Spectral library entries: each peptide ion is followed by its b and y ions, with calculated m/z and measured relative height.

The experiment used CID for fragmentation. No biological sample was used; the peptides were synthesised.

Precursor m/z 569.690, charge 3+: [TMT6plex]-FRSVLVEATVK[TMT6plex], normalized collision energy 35
238.176|10 y2^2
267.173|51 b2^2
288.700|10 y3^2
310.690|71 b3^2
360.224|61 b4^2
376.276|768 y1
377.239|131 b1
416.766|202 b5^2
466.300|252 b6^2
475.344|565 y2
530.821|1000 b7^2
533.340|30 b2
544.350|20 y8^2
576.392|384 y3
616.864|495 b9^2
647.429|545 y4
665.916|20 y10^2
666.398|141 b10^2
719.440|30 b4
776.472|293 y5
832.524|131 b5
875.540|71 y6
931.593|101 b6
988.624|20 y7
1060.635|91 b7
1087.692|20 y8
1131.672|40 b8
1174.724|10 y9
1232.720|20 b9
1331.788|20 b10

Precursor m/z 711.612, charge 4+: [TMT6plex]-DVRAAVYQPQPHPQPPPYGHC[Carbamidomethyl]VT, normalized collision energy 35
345.197|151 b1
379.165|15 y3
502.790|15 b7^2
514.237|106 y9^2
516.224|30 y4
531.290|106 b12^3
563.641|15 b13^3
566.819|106 b8^2
573.245|15 y5
606.327|606 b14^3
615.346|15 b9^2
626.793|136 y11^2
638.678|45 b15^3
671.404|30 b4
679.375|318 b10^2
695.322|15 y12^2
727.901|30 b11^2
743.848|15 y13^2
748.693|30 y20^3
757.734|121 b18^3
776.741|500 b19^3
796.431|1000 b12^2
807.878|45 y14^2
822.427|394 b20^3
833.361|379 y7
844.957|15 b13^2
856.404|30 y15^2
875.771|15 b21^3
908.794|45 b22^3
908.986|424 b14^2
930.414|30 y8
1027.467|379 y9
1132.631|30 b8
1164.608|45 b19^2
1252.578|30 y11
1357.743|15 b10

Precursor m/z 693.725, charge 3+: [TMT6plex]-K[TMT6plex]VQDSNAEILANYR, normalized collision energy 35
294.218|50 b1^2
338.182|20 y2
343.752|60 b2^2
407.781|170 b3^2
452.225|40 y3
465.295|710 b4^2
508.811|60 b5^2
523.262|140 y4
565.832|480 b6^2
587.428|160 b1
601.351|360 b7^2
636.346|250 y5
665.872|1000 b8^2
722.414|580 b9^2
749.430|250 y6
778.956|250 b10^2
814.555|160 b3
871.496|120 b12^2
878.473|160 y7
929.582|40 b4
949.510|110 y8
953.028|110 b13^2
1016.614|10 b5
1063.553|50 y9
1150.585|310 y10
1265.612|40 y11
1330.737|10 b8
1393.671|20 y12
1492.739|20 y13

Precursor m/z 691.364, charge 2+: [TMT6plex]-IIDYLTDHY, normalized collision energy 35
319.140|220 y2
343.254|70 b1
434.167|70 y3
456.338|50 b2
535.215|100 y4
571.365|680 b3
600.827|940 b8^2
648.299|40 y5
734.429|180 b4
811.362|420 y6
847.513|250 b5
926.389|30 y7
948.560|170 b6
1039.473|60 y8
1063.587|1000 b7

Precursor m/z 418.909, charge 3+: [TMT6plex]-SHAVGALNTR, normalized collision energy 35
175.119|20 y1
227.634|260 b2^2
263.153|450 b3^2
276.167|20 y2
312.687|510 b4^2
316.180|10 y6^2
317.202|20 b1
341.198|390 b5^2
365.714|130 y7^2
376.716|350 b6^2
390.210|160 y3
401.233|90 y8^2
433.258|50 b7^2
454.261|340 b2
490.280|30 b8^2
503.294|190 y4
525.298|370 b3
540.804|20 b9^2
574.331|140 y5
624.367|10 b4
631.352|1000 y6
730.421|150 y7
752.425|10 b6
801.458|20 y8

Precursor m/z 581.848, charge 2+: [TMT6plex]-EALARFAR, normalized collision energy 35
175.119|333 y1
359.213|1000 b1
385.740|833 b5^2
393.224|333 y3
402.746|667 y7^2
430.250|333 b2
459.274|333 b6^2
494.793|833 b7^2
543.334|833 b3
549.326|833 y4
614.371|333 b4
733.447|167 y6
770.472|333 b5
804.484|833 y7
988.578|1000 b7

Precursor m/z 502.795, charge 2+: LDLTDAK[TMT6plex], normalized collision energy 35
229.118|100 b2
332.197|20 y4^2
342.202|200 b3
376.276|840 y1
388.739|600 y5^2
443.250|470 b4
446.253|180 y6^2
447.313|700 y2
558.277|450 b5
562.340|1000 y3
629.314|370 b6
663.387|680 y4
776.472|150 y5
891.498|20 y6

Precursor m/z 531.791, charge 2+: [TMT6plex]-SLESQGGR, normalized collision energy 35
175.119|282 y1
232.140|14 y2
289.162|127 y3
317.202|225 b1
417.220|268 y4
430.286|254 b2
504.252|1000 y5
559.329|887 b3
633.295|113 y6
646.361|183 b4
746.379|225 y7
774.419|366 b5
831.441|183 b6
888.462|493 b7

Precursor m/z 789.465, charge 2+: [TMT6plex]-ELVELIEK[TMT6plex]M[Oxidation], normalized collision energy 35
359.213|273 b1
472.297|273 b2
523.311|182 y2
571.365|364 b3
652.354|182 y3
700.408|455 b4
706.942|1000 b8^2
765.438|182 y4
813.492|364 b5
878.522|182 y5
926.576|364 b6
1007.564|182 y6
1055.619|364 b7
1106.633|182 y7
1219.717|91 y8